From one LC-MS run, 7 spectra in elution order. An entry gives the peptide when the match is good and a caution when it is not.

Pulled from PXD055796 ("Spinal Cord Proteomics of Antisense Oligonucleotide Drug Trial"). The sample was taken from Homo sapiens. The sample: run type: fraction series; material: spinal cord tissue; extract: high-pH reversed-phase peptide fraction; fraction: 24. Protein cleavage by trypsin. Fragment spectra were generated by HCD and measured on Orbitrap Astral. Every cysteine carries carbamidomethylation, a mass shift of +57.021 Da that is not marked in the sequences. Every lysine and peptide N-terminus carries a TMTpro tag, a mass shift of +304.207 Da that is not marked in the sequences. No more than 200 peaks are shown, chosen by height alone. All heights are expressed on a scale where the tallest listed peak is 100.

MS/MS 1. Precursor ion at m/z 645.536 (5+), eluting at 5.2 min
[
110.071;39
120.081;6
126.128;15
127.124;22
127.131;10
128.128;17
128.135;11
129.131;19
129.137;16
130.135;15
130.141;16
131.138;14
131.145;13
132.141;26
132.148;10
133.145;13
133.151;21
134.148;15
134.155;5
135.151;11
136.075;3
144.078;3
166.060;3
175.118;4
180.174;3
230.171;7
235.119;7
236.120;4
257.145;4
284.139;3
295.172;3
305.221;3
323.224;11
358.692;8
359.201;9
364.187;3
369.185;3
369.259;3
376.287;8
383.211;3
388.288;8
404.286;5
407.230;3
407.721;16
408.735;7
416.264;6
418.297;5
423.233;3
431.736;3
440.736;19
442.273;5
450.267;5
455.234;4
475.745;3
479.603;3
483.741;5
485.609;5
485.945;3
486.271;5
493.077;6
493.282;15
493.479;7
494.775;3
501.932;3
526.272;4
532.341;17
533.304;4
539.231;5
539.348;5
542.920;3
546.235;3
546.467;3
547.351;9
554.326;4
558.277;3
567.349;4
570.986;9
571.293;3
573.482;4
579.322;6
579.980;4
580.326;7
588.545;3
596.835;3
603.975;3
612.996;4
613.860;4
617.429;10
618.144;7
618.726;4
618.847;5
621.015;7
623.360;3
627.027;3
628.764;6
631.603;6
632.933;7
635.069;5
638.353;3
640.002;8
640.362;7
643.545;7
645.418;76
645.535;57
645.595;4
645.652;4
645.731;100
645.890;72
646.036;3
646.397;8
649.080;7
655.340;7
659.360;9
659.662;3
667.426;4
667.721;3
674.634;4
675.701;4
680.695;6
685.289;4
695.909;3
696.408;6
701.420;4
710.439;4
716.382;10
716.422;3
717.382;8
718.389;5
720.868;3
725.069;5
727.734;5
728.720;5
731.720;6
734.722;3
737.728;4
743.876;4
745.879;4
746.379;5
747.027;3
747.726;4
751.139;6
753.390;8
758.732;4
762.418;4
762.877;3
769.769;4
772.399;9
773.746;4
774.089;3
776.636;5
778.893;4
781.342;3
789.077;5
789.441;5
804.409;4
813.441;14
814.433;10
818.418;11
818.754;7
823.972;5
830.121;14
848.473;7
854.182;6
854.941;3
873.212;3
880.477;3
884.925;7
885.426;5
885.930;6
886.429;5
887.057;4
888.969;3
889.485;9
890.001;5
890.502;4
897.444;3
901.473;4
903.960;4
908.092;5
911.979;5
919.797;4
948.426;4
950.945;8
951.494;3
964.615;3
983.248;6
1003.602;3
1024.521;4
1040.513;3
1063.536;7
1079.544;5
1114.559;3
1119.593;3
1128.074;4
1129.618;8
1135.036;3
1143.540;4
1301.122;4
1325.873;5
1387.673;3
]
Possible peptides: {"VYM(ox)GHGGKPWVSDFSHPHYLAGR as its M+1 isotope": "45%", "anything else": "55%"}
Annotated peaks: 110.071 = immonium H; 120.081 = immonium F; 126.128 = tag reporter; 127.124 = tag reporter; 127.131 = tag reporter; 128.128 = tag reporter; 128.135 = tag reporter; 129.131 = tag reporter; 129.137 = tag reporter; 130.135 = tag reporter; 130.141 = tag reporter; 131.138 = tag reporter; 131.145 = tag reporter; 132.141 = tag reporter; 132.148 = tag reporter; 133.145 = tag reporter; 133.151 = tag reporter; 134.148 = tag reporter; 134.155 = tag reporter; 135.151 = tag reporter; 136.075 = immonium Y; 175.118 = y1; 358.692 = y6++; 376.287 = a1; 404.286 = b1; 416.264 = y4; 475.745 = y8++; 485.609 = b8+++; 485.945 = b8+++ 13C; 539.348 = a2; 547.351 = int GGK; 567.349 = b2; 579.322 = y5; 579.980 = b10+++; 580.326 = y5 13C; 612.996 = b11+++; 716.382 = y6; 717.382 = y6 13C; 718.389 = y6 13C2; 753.390 = y17+++; 772.399 = y18+++; 813.441 = y7; 884.925 = y15++; 885.426 = y15++ 13C; 885.930 = y15++ 13C2; 886.429 = y15++ 13C3; 1128.074 = b15-H2O++

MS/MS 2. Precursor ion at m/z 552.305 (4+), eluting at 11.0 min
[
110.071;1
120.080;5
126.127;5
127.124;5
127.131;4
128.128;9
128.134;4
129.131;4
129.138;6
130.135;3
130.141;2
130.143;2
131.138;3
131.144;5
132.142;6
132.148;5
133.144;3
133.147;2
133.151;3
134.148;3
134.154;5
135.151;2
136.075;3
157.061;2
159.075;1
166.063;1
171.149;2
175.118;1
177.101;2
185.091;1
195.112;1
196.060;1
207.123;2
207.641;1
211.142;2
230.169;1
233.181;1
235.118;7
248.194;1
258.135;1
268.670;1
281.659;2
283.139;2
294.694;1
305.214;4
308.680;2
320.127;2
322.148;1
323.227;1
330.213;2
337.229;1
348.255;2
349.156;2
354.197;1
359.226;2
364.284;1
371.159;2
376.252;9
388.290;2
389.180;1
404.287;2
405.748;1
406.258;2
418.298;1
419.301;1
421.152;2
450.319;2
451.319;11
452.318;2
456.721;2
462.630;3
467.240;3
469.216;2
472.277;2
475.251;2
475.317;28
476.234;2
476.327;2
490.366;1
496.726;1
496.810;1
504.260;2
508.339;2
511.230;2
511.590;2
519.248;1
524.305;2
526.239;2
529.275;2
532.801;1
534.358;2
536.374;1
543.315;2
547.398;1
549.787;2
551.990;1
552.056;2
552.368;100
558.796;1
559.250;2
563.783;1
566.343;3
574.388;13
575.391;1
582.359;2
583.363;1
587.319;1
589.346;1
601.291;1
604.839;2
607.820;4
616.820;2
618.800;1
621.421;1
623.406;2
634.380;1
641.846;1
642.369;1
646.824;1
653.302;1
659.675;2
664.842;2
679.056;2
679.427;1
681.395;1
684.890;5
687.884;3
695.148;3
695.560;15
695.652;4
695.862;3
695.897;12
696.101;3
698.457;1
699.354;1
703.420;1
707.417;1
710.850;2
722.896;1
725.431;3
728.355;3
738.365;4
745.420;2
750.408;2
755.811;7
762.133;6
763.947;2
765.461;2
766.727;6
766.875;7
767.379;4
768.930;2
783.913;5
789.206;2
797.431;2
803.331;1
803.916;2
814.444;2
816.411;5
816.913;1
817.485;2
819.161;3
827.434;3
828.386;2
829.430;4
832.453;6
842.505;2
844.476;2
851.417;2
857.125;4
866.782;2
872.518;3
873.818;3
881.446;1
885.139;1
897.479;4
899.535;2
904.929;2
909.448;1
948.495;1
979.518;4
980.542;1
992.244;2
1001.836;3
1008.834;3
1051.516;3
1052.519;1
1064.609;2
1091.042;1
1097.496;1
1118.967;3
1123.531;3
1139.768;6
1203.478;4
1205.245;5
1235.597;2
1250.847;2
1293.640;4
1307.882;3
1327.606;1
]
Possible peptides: {"AVVVGFDPHFSYMK as its M+1 isotope": "99%"}
Formula: C92[13C]14H159N19[15N]4O25S | Bonds covered: 12 of 13 | From protein: Glycerol-3-phosphate phosphatase (PGP, A6NDG6) | Order taken from the database: D7-P8
Annotated peaks: 110.071 = immonium H; 120.080 = immonium F; 126.127 = tag reporter; 127.124 = tag reporter; 127.131 = tag reporter; 128.128 = tag reporter; 128.134 = tag reporter; 129.131 = tag reporter; 129.138 = tag reporter; 130.135 = tag reporter; 130.141 = tag reporter; 130.143 = tag reporter; 131.138 = tag reporter; 131.144 = tag reporter; 132.142 = tag reporter; 132.148 = tag reporter; 133.144 = tag reporter; 133.147 = tag reporter; 133.151 = tag reporter; 134.148 = tag reporter; 134.154 = tag reporter; 135.151 = tag reporter; 136.075 = immonium Y; 305.214 = cleaved tag; 348.255 = a1; 376.252 = b1; 451.319 = y1; 452.318 = y1 13C; 469.216 = int PHFS; 475.317 = b2; 511.590 = y10+++; 549.787 = y6-H2O++; 552.056 = precursor++++; 558.796 = y6++; 574.388 = b3; 575.391 = b3 13C; 582.359 = y2; 583.363 = y2 13C; 604.839 = b9-H2O++; 664.842 = y8++; 738.365 = y9++; 745.420 = y3; 766.875 = y10++; 767.379 = y10++ 13C; 814.444 = y4-H2O; 816.411 = y11++; 816.913 = y11++ 13C; 832.453 = y4; 979.518 = y5

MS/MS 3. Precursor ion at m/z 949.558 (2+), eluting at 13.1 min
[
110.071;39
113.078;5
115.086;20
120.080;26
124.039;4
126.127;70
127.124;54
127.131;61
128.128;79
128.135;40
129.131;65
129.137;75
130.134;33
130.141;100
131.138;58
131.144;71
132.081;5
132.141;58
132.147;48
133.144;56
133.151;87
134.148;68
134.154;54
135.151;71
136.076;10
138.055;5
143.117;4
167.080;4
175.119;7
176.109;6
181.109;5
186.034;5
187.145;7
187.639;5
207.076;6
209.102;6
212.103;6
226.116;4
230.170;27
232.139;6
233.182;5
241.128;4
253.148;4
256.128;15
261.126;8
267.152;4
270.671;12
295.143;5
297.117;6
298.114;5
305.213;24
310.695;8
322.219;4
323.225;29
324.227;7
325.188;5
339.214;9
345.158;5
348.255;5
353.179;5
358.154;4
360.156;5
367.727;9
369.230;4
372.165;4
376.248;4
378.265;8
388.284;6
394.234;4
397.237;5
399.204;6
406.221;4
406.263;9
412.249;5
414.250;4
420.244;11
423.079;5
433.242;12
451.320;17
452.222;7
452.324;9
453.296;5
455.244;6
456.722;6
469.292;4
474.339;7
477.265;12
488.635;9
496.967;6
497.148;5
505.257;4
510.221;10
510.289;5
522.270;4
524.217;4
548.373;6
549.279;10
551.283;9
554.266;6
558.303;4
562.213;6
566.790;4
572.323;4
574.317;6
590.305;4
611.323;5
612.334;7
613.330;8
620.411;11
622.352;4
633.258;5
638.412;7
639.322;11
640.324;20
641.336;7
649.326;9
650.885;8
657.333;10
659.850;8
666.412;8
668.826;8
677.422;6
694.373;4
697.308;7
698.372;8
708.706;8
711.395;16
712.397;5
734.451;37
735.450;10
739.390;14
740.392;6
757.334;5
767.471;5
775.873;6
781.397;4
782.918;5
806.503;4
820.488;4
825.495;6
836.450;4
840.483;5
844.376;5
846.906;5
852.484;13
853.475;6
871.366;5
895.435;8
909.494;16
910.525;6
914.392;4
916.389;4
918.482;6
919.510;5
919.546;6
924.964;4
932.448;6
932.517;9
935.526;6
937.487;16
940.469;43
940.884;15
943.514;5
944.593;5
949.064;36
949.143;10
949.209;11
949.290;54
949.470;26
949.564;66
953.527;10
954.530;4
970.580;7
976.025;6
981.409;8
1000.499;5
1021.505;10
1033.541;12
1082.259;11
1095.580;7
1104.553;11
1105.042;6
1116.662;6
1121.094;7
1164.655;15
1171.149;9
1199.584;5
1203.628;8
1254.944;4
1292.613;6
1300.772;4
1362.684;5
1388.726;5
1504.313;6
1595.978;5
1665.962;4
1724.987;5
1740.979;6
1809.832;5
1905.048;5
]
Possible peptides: {"DGYVLTPLPWK as its M+1 isotope": "99%"}
Formula: C79[13C]14H143N15[15N]4O22 | Bonds covered: 8 of 10 | From protein: Protein FAM171B (FAM171B, Q6P995) | Order taken from the database: P7-L8, P9-W10
Annotated peaks: 126.127 = tag reporter; 127.124 = tag reporter; 127.131 = tag reporter; 128.128 = tag reporter; 128.135 = tag reporter; 129.131 = tag reporter; 129.137 = tag reporter; 130.134 = tag reporter; 130.141 = tag reporter; 131.138 = tag reporter; 131.144 = tag reporter; 132.141 = tag reporter; 132.147 = tag reporter; 133.144 = tag reporter; 133.151 = tag reporter; 134.148 = tag reporter; 134.154 = tag reporter; 135.151 = tag reporter; 136.076 = immonium Y; 305.213 = cleaved tag; 420.244 = b1; 451.320 = y1; 452.324 = y1 13C; 477.265 = b2; 612.334 = a3; 640.324 = b3; 711.395 = a4; 712.397 = a4 13C; 734.451 = y3; 735.450 = y3 13C; 739.390 = b4; 740.392 = b4 13C; 852.484 = b5; 935.526 = b6-H2O; 944.593 = y5; 949.064 = precursor++; 953.527 = b6; 954.530 = b6 13C

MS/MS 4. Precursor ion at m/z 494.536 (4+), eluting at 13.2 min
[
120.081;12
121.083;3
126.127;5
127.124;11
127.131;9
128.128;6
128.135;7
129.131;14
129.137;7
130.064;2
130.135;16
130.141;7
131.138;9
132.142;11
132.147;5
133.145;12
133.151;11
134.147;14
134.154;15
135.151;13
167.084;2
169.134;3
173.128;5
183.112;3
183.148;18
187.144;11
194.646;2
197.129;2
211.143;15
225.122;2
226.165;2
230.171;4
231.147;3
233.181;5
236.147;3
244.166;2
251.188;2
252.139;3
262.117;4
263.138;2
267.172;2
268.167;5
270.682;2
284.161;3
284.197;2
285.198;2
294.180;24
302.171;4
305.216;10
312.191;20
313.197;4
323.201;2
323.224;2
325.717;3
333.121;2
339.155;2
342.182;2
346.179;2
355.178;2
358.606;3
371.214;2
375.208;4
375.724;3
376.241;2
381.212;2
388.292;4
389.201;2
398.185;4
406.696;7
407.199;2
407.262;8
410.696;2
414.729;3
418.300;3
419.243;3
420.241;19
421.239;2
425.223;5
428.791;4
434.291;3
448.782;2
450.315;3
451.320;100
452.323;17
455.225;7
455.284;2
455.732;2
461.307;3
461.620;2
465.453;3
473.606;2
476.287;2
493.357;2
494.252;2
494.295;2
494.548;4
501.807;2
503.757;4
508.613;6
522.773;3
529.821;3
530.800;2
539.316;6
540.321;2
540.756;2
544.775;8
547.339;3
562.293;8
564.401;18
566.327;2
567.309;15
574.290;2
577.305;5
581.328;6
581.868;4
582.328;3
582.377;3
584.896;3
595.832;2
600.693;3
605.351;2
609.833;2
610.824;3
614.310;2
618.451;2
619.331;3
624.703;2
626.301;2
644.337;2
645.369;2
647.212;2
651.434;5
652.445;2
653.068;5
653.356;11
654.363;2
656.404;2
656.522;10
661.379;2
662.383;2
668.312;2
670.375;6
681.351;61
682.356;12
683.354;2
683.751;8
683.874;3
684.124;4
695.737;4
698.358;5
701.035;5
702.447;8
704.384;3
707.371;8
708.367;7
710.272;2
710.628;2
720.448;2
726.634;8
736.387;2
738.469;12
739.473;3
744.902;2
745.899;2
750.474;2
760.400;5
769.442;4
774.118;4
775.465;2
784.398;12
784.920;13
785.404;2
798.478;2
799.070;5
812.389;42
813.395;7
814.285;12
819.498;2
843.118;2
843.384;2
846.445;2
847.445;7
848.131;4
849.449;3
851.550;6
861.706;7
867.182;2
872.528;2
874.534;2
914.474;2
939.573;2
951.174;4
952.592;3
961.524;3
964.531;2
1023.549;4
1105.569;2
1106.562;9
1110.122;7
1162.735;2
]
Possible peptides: {"DFNMPLTISSLK as its M+1 isotope": "99%"}
Formula: C77[13C]14H150N16[15N]4O25S | Bonds covered: 10 of 11 | From protein: PDZ and LIM domain protein 5 (PDLIM5, Q96HC4) | Order taken from the database: P5-L6
Annotated peaks: 120.081 = immonium F; 121.083 = immonium F 13C; 126.127 = tag reporter; 127.124 = tag reporter; 127.131 = tag reporter; 128.128 = tag reporter; 128.135 = tag reporter; 129.131 = tag reporter; 129.137 = tag reporter; 130.135 = tag reporter; 130.141 = tag reporter; 131.138 = tag reporter; 132.142 = tag reporter; 132.147 = tag reporter; 133.145 = tag reporter; 133.151 = tag reporter; 134.147 = tag reporter; 134.154 = tag reporter; 135.151 = tag reporter; 183.148 = int PL-CO; 211.143 = int PL; 226.165 = y1++; 262.117 = int FN; 284.161 = int TIS-H2O; 294.180 = int PLT-H2O; 302.171 = int TIS; 305.216 = cleaved tag; 312.191 = int PLT; 313.197 = int PLT 13C; 342.182 = int MPL; 389.201 = int TISS; 420.241 = b1; 434.291 = y1-NH3; 451.320 = y1; 452.323 = y1 13C; 539.316 = a2; 540.321 = a2 13C; 564.401 = y2; 567.309 = b2; 581.868 = y8++; 651.434 = y3; 653.356 = a3; 654.363 = a3 13C; 681.351 = b3; 682.356 = b3 13C; 683.354 = b3 13C2; 720.448 = y4-H2O; 738.469 = y4; 739.473 = y4 13C; 769.442 = y11-NH3++; 784.398 = a4; 785.404 = a4 13C; 812.389 = b4; 813.395 = b4 13C; 851.550 = y5; 952.592 = y6; 1105.569 = b7-H2O; 1106.562 = b7-NH3; 1162.735 = y8

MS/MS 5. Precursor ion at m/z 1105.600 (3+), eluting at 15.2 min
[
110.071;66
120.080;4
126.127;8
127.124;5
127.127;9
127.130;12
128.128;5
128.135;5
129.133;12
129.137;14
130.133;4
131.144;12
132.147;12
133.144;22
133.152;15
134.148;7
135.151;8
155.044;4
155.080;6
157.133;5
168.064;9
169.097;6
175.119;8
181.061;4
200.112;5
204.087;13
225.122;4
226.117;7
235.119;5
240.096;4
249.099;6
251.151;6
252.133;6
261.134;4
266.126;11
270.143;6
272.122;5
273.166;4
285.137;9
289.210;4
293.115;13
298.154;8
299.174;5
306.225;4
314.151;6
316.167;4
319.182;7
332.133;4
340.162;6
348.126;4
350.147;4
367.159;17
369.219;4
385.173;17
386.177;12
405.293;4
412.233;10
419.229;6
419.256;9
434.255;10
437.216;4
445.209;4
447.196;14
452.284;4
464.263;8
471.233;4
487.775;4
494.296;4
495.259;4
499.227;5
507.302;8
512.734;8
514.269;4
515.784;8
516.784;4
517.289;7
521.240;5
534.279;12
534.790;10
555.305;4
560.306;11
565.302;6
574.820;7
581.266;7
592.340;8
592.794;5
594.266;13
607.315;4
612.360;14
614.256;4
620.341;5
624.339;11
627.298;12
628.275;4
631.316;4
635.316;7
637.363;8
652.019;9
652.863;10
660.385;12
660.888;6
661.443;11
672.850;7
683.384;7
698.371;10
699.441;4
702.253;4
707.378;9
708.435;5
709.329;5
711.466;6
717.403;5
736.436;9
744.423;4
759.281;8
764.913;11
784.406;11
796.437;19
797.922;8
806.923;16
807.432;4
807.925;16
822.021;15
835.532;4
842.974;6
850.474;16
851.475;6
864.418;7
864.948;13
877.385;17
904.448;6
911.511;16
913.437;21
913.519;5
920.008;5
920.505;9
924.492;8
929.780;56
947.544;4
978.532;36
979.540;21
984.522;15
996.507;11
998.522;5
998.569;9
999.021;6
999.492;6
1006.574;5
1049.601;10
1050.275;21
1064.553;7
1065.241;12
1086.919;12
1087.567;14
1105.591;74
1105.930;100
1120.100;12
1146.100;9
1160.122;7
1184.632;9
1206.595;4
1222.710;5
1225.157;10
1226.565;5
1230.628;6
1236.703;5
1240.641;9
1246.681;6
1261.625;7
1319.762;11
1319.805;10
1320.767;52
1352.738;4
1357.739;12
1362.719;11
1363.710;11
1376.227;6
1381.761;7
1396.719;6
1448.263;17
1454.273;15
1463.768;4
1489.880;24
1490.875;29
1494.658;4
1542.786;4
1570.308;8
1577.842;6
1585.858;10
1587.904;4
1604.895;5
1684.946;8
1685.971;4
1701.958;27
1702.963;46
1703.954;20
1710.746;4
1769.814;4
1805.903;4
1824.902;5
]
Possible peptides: {"NAFVNQPTADLHPN(deam)GLPPSYTIILLFR as its M+1 isotope": "85%", "anything else": "15%"}
Formula: C148[13C]7H238N36[15N]2O42 | Bonds covered: 15 of 26 | From protein: Collagen alpha-1(XII) chain (COL12A1, Q99715) | Order taken from the database: A2-F3, T8-D10, G15-L16, P18-I22, I23-F26
Annotated peaks: 110.071 = immonium H; 120.080 = immonium F; 126.127 = tag reporter; 127.124 = tag reporter; 127.127 = tag reporter; 127.130 = tag reporter; 128.128 = tag reporter; 128.135 = tag reporter; 129.133 = tag reporter; 129.137 = tag reporter; 130.133 = tag reporter; 131.144 = tag reporter; 132.147 = tag reporter; 133.144 = tag reporter; 133.152 = tag reporter; 134.148 = tag reporter; 135.151 = tag reporter; 175.119 = y1; 252.133 = int PTA-H2O; 270.143 = int PTA; 340.162 = int NQP; 350.147 = int HPN(deam); 385.173 = int PTAD; 419.256 = b1; 437.216 = int ADLH; 445.209 = int PPSY; 620.341 = b3-NH3; 635.316 = int PTADLH; 637.363 = b3; 660.385 = y11++; 660.888 = y11++ 13C; 661.443 = y5; 708.435 = a4; 736.436 = b4; 797.922 = b12-H2O++; 806.923 = b12++; 807.432 = b12++ 13C; 842.974 = y15-NH3++; 850.474 = b5; 851.475 = b5 13C; 904.448 = b14-NH3++; 911.511 = y16-NH3++; 920.008 = y16++; 920.505 = y16++ 13C; 978.532 = b6; 979.540 = b6 13C; 1120.100 = y20++; 1160.122 = y21-NH3++; 1222.710 = y10; 1230.628 = b9-NH3; 1261.625 = b21-H2O++; 1319.762 = y11; 1320.767 = y11 13C; 1362.719 = b10; 1448.263 = y26++; 1489.880 = y13; 1490.875 = y13 13C; 1604.895 = y14; 1684.946 = y15-NH3; 1701.958 = y15; 1702.963 = y15 13C; 1703.954 = y15 13C2; 1824.902 = b14

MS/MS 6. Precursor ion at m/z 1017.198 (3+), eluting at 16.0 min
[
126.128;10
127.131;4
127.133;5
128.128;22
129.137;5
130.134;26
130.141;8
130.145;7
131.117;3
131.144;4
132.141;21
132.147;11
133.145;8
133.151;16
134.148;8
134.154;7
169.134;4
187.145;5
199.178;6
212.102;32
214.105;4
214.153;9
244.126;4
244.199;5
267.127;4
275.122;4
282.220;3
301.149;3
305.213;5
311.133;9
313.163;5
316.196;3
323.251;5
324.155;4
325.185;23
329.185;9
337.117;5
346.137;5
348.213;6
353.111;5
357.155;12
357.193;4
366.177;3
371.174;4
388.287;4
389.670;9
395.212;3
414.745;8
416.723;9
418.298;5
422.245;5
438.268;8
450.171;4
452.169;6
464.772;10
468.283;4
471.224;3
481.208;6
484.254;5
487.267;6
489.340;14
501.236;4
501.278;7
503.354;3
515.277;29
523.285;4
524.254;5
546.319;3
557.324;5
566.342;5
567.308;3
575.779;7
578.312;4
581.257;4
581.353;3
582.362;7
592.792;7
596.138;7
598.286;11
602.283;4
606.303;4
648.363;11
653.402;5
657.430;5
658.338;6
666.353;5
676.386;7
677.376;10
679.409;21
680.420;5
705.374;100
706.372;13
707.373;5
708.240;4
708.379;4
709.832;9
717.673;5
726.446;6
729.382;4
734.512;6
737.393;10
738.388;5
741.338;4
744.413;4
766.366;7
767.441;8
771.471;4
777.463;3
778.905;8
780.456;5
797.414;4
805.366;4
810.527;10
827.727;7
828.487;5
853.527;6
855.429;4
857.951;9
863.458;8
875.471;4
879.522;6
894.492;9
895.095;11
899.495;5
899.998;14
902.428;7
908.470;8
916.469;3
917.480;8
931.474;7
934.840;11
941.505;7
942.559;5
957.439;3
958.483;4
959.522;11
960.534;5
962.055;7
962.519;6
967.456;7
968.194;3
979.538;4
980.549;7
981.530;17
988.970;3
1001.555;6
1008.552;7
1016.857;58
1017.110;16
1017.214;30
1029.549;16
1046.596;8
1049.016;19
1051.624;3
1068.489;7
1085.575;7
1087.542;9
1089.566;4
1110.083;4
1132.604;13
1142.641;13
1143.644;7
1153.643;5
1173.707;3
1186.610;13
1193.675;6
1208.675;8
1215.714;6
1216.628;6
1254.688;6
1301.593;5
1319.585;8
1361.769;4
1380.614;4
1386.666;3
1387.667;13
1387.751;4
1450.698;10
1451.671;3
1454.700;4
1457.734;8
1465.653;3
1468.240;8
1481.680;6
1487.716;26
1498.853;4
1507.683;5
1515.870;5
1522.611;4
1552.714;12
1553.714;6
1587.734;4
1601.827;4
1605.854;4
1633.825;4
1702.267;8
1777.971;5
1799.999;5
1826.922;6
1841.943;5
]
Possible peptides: {"DDAVPNLIQLITNSVEM(ox)HAYTVQR as its M+2 isotope": "80%", "anything else": "20%"}
Annotated peaks: 126.128 = tag reporter; 127.131 = tag reporter; 127.133 = tag reporter; 128.128 = tag reporter; 129.137 = tag reporter; 130.134 = tag reporter; 130.141 = tag reporter; 130.145 = tag reporter; 131.144 = tag reporter; 132.141 = tag reporter; 132.147 = tag reporter; 133.145 = tag reporter; 133.151 = tag reporter; 134.148 = tag reporter; 134.154 = tag reporter; 305.213 = cleaved tag; 575.779 = y9++; 578.312 = a3; 606.303 = b3; 666.353 = y5; 677.376 = a4; 705.374 = b4; 706.372 = b4 13C; 707.373 = b4 13C2; 708.379 = b4 13C3; 737.393 = y6; 916.469 = b6; 917.480 = b6 13C; 1001.555 = a7; 1029.549 = b7; 1142.641 = b8; 1143.644 = b8 13C; 1319.585 = y11-NH3; 1450.698 = y12; 1487.716 = y13-CH4SO; 1841.943 = y16-CH4SO

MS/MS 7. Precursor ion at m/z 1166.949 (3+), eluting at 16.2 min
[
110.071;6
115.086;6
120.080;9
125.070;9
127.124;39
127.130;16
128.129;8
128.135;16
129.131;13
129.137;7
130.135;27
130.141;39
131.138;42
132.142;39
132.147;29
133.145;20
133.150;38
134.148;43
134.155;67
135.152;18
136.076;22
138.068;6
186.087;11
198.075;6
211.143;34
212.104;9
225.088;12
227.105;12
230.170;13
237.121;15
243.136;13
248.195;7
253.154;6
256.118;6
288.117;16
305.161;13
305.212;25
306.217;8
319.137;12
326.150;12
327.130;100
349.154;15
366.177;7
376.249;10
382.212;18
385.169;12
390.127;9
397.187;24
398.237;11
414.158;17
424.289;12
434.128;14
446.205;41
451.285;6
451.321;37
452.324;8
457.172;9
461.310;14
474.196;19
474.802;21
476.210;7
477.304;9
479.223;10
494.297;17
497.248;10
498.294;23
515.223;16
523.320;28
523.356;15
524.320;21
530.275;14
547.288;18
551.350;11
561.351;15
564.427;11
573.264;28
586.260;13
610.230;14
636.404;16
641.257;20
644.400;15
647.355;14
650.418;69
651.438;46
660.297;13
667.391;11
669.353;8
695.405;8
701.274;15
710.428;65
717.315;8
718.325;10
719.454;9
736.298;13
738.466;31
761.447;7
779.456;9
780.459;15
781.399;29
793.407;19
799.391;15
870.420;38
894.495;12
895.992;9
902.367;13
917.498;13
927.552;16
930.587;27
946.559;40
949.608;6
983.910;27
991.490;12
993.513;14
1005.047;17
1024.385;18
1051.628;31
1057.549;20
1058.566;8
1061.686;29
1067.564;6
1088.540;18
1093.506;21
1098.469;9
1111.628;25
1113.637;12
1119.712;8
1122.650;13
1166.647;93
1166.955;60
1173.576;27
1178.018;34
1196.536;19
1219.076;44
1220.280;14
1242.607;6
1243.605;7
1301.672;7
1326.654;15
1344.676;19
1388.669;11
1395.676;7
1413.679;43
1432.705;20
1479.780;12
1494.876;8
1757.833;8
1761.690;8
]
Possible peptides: {"FVVEDYDATSPNDFVGQFTLPLSSLK as its M+1 isotope": "90%"}
Formula: C149[13C]14H247N31[15N]4O49 | Bonds covered: 14 of 25 | From protein: 1-phosphatidylinositol 4,5-bisphosphate phosphodiesterase delta-3 (PLCD3, Q8N3E9) | Order taken from the database: F1-V2, D7-A8, S10-D13, F14-V15, G16-T19, P21-L22, S24-L25
Annotated peaks: 120.080 = immonium F; 127.124 = tag reporter; 127.130 = tag reporter; 128.129 = tag reporter; 128.135 = tag reporter; 129.131 = tag reporter; 129.137 = tag reporter; 130.135 = tag reporter; 130.141 = tag reporter; 131.138 = tag reporter; 132.142 = tag reporter; 132.147 = tag reporter; 133.145 = tag reporter; 133.150 = tag reporter; 134.148 = tag reporter; 134.155 = tag reporter; 135.152 = tag reporter; 136.076 = immonium Y; 288.117 = int DAT; 305.212 = cleaved tag; 306.217 = cleaved tag 13C; 327.130 = int PND; 414.158 = int SPND; 424.289 = a1; 451.321 = y1; 452.324 = y1 13C; 474.196 = int PNDF; 474.802 = y6++; 476.210 = int NDFV; 498.294 = int PLSSL; 523.356 = a2; 551.350 = b2; 573.264 = int PNDFV; 650.418 = b3; 651.438 = y3; 710.428 = y10-H2O++; 738.466 = y4; 761.447 = b4-H2O; 779.456 = b4; 780.459 = b4 13C; 894.495 = b5; 930.587 = y6-H2O; 1057.549 = b6; 1061.686 = y7; 1243.605 = b8; 1326.654 = b9-H2O; 1344.676 = b9; 1413.679 = b10-H2O; 1494.876 = y11; 1757.833 = b13